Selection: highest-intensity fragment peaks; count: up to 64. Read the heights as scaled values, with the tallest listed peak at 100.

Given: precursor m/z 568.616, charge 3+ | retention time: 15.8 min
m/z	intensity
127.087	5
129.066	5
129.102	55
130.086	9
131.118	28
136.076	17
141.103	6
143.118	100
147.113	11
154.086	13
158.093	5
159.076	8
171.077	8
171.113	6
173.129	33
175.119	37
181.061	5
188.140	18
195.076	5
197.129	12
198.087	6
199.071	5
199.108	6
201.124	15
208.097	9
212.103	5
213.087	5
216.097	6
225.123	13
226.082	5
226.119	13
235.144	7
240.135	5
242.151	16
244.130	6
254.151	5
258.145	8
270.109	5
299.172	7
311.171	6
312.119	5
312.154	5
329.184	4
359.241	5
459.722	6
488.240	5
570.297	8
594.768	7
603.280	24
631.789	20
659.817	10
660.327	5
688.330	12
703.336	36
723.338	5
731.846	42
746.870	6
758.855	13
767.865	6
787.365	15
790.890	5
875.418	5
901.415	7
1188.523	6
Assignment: no reliable match

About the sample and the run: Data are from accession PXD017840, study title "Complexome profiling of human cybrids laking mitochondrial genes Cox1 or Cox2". The specimen is from Homo sapiens. Proteins were proteolysed with trypsin. Spectra were acquired by HCD fragmentation; the instrument was Q Exactive.